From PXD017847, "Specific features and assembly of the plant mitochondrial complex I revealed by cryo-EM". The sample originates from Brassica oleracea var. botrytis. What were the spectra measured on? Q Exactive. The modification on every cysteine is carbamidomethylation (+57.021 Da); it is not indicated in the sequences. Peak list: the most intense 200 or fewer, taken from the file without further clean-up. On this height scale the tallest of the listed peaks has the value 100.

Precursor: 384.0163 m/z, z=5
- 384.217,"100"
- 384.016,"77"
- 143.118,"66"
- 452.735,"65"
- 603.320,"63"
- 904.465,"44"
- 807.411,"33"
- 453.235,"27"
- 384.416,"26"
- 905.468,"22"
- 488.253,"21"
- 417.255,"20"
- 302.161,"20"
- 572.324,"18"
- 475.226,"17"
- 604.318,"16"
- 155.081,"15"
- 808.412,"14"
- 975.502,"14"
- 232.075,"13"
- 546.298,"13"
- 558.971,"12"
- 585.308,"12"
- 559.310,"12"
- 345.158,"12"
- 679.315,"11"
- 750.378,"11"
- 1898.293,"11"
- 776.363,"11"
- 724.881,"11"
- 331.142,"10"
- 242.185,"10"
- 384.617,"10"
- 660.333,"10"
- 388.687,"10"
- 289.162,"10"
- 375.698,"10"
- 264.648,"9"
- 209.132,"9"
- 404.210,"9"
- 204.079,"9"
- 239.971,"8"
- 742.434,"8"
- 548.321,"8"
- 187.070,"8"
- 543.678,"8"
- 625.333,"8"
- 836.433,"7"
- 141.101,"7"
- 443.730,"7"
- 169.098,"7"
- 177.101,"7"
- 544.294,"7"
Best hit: not identified
Measured neutral mass: 1915.045 Da